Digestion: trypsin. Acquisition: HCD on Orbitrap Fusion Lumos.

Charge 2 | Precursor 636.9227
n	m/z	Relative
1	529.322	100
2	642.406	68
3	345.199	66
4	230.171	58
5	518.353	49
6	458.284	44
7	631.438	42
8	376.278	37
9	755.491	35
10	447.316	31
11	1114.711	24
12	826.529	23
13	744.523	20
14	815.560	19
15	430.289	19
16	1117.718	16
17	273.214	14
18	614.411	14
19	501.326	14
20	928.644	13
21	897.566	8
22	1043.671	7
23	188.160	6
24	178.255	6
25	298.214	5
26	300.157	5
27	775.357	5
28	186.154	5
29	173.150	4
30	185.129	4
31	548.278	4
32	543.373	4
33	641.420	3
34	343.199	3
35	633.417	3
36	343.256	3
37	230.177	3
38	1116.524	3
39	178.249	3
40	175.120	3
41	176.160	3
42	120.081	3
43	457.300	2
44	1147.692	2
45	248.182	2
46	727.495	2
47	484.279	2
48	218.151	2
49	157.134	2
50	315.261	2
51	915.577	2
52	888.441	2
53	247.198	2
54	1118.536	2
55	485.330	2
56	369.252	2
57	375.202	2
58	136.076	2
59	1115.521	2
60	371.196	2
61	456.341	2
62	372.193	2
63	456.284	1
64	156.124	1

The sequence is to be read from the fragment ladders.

The uncharged mass of the precursor at m/z 636.9227 (2+) is 1271.831 Da.

y series (read from the C-terminus; start 19.018, water plus a proton):
y1 376.278: +357.260 = K(+229.16)
y2 447.316: +71.038 = A
y3 518.353: +71.037 = A
y4 631.438: +113.085 = L/I
y5 744.523: +113.085 = L/I
y6 815.560: +71.037 = A
y7 928.644: +113.084 = L/I
MH+ minus the last y ion: 344.19 = D with the terminal +229.16

b series, reading in from the N-terminus, initial value a proton (1.007):
b1 345.199: +344.192 = D with the terminal +229.16
b2 458.284: +113.085 = L/I
b3 529.322: +71.038 = A
b4 642.406: +113.084 = L/I
b5 755.491: +113.085 = L/I
b6 826.529: +71.038 = A
b7 897.566: +71.037 = A
What is left from the last b ion to MH+ less water: 357.26 = K(+229.16)

matched_peptide = (tmt)-DLAIIAAK(tmt); calculated_mass = 1271.822 Da. The masses do not tell L from I, so that choice is not read from the ladders.

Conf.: 99%
Annotation:
529.322 → b3
642.406 → b4
345.199 → b1
230.171 → intact tag
518.353 → y3
458.284 → b2
631.438 → y4
376.278 → y1
755.491 → b5
447.316 → y2
826.529 → b6
744.523 → y5
815.560 → y6
430.289 → a2
614.411 → y4-NH3
501.326 → a3
928.644 → y7
897.566 → b7
298.214 → internal-LAI
185.129 → internal-LA
727.495 → y5-NH3
157.134 → internal-LA-CO
369.252 → internal-AIIA